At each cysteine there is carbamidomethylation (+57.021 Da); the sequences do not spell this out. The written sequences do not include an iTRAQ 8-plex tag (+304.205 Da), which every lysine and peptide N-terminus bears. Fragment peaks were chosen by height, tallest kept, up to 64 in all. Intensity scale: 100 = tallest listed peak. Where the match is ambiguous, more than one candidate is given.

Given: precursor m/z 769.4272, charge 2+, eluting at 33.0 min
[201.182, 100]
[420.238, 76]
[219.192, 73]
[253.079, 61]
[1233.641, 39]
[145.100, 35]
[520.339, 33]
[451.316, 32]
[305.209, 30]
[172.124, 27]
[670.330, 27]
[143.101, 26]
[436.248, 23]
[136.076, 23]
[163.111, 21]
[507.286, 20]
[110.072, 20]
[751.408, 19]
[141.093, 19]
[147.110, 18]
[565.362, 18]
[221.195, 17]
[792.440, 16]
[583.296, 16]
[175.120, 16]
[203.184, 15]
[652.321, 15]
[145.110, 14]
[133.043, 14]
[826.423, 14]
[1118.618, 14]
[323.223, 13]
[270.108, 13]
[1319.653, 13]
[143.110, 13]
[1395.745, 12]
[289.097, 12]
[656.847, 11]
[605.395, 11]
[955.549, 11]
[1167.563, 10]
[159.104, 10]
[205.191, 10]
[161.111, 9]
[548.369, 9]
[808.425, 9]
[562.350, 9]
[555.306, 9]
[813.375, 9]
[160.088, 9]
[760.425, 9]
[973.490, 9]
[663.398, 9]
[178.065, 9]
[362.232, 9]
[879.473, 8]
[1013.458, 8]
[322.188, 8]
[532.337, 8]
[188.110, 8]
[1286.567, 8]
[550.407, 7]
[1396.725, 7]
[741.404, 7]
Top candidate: DYSVGFGGK [almost certain, 99%]
PTMs: only the fixed ones | Precursor mass error: +0.1 ppm | Intensity explained: 25% | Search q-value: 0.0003 | Taxon: Penaeus vannamei
Annotation: {"y1 +K": 451.316, "y3 +GG": 565.362, "y7": 955.549, "y8 +Y": 1118.618, "b1 +D": 420.238, "b2 +Y": 583.296, "b3 +S": 670.330, "b5 +VG": 826.423, "b6 +F": 973.490, "b3-H2O": 652.321, "a2": 555.306, "prec-H2O^2": 760.425, "immonium Y": 136.076, "whole tag": 305.209}

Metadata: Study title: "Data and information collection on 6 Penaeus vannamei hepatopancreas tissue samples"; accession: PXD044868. Source organism: Penaeus vannamei. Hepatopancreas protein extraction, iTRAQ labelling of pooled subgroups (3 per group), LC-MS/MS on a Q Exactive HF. The sample: material: hepatopancreas; treatment: white spot syndrome virus infection; time: 12 h post infection. The proteins were cleaved with trypsin. Analysis was carried out on Q Exactive HF.